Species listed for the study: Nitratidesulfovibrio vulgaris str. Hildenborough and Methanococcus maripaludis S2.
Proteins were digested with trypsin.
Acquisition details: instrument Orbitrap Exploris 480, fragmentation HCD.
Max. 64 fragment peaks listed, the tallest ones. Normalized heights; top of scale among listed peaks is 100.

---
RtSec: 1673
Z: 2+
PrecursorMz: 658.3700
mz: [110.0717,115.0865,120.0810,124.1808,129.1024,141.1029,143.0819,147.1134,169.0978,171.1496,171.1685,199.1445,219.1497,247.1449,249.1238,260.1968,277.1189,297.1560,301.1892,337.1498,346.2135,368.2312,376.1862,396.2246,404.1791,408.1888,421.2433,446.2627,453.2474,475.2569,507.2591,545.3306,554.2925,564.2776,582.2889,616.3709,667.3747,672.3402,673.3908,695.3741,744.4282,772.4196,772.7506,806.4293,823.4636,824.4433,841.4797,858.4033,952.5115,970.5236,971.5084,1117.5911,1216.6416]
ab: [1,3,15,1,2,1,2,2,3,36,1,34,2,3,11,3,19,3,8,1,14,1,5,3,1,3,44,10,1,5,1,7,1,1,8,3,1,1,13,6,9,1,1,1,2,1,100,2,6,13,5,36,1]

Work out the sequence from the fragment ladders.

Taking the precursor at m/z 658.3700 with its charge of 2+, we get a neutral mass of 1314.725 Da.

For the y series, read from the C-terminus and start from water plus a proton (19.018):
y1 147.1134: +128.0956 = K
y2 260.1968: +113.0834 = L/I
y? 446.2627: +186.0659 = a gap that may be W, or A + D, or E + G (this step gives no order)
y? 545.3306: +99.0679 = V
y? 616.3709: +71.0403 = A
y? 673.3908: +57.0199 = G
y? 744.4282: +71.0374 = A
y? 841.4797: +97.0515 = P
y? 970.5236: +129.0439 = E
y? 1117.5911: +147.0675 = F
Remainder from the last y ion to MH+: 198.14 = a mass that would fit V + V

b series, read from the N-terminus, beginning at a proton (1.007):
b2 199.1445: +198.1372 = a mass that would fit V + V
b3 346.2135: +147.0690 = F
b4 475.2569: +129.0434 = E

Partial sequence: <gap 198.1372>FEPAGAV<gap 186.0659>LK. L is written for L/I.

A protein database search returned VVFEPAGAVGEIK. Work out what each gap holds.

- VV: calculated 198.137, observed 198.1372
- GE: calculated 186.064, observed 186.0659
Its calculated mass is 1314.718 Da, and the precursor gives 1314.725.

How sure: very high, 99%
Fragment assignments:
Imm-F 120.0810
y1-H2O+ 129.1024
PA-CO internal 141.1029
y1+ 147.1134
PA internal 169.0978
a2+ 171.1496
b2+ 199.1445
VF-CO internal 219.1497
VF internal 247.1449
FE-CO internal 249.1238
y2+ 260.1968
FE internal 277.1189
PAGA internal 297.1560
b3+ 346.2135
VFE internal 376.1862
PAGAV internal 396.2246
y9++ 421.2433
y4+ 446.2627
PAGAVG internal 453.2474
b4+ 475.2569
y5+ 545.3306
y6+ 616.3709
y7+ 673.3908
y8+ 744.4282
y9-H2O+ 823.4636
y9+ 841.4797
y10-H2O+ 952.5115
y10+ 970.5236
y11+ 1117.5911